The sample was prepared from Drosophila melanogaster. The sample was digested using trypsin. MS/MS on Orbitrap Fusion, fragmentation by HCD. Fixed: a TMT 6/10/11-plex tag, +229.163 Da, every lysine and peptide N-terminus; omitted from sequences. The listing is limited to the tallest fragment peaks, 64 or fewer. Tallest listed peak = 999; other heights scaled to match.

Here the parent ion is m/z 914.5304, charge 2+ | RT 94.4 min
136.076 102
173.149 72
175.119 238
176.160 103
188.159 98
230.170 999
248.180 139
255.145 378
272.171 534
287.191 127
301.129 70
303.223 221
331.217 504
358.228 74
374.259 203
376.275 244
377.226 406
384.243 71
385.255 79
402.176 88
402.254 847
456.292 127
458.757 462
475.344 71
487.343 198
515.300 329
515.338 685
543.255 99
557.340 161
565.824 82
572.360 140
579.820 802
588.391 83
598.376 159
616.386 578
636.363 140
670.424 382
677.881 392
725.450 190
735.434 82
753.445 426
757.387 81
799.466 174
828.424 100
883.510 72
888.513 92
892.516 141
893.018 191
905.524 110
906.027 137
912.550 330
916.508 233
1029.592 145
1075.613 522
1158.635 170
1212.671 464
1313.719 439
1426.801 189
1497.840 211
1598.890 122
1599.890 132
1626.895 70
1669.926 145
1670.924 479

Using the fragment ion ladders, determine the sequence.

Precursor m/z 914.5304, charge 2+, neutral mass 1827.046 Da.

Stepping through the y ions from the C-terminus, beginning from water plus a proton (19.018):
y1 175.119: +156.101 = R
y2 272.171: +97.052 = P
y3 385.255: +113.084 = L/I
y4 456.292: +71.037 = A
y5 557.340: +101.048 = T
y6 670.424: +113.084 = L/I
y7 799.466: +129.042 = E
y8 912.550: +113.084 = L/I
y9 1075.613: +163.063 = Y
y10 1212.671: +137.058 = H
y11 1313.719: +101.048 = T
y12 1426.801: +113.082 = L/I
y13 1497.840: +71.039 = A
Subtracting the last y ion from MH+: 330.21 = T with the terminal +229.16

Reading the b ions from the N-terminus, with a proton (1.007) as the start:
b1 331.217: +330.210 = T with the terminal +229.16
b2 402.254: +71.037 = A
b3 515.338: +113.084 = L/I
b4 616.386: +101.048 = T
b5 753.445: +137.059 = H
b6 916.508: +163.063 = Y
b7 1029.592: +113.084 = L/I
b8 1158.635: +129.043 = E

The matched peptide reads TALTHYLEITAIPR and has a calculated mass of 1827.046 Da. The masses do not tell L from I, so that choice is not read from the ladders.

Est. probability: 99%
What each peak is: 136.076 (Imm-Y); 175.119 (y1); 230.170 (intact tag); 255.145 (y2-NH3); 272.171 (y2); 301.129 (HY internal); 303.223 (a1); 331.217 (b1); 374.259 (a2); 384.243 (b2-H2O); 385.255 (y3); 402.176 (THY internal); 402.254 (b2); 456.292 (y4); 487.343 (a3); 515.300 (b7++); 515.338 (b3); 543.255 (HYLE internal); 557.340 (y5); 579.820 (b8++); 588.391 (a4); 598.376 (b4-H2O); 616.386 (b4); 636.363 (b9++); 670.424 (y6); 677.881 (b10-H2O++); 725.450 (a5); 735.434 (b5-H2O); 753.445 (b5); 799.466 (y7); 888.513 (a6); 905.524 (p-H2O++); 906.027 (p-H2O++ M+1); 912.550 (y8); 916.508 (b6); 1029.592 (b7); 1075.613 (y9); 1158.635 (b8); 1212.671 (y10); 1313.719 (y11); 1426.801 (y12); 1497.840 (y13)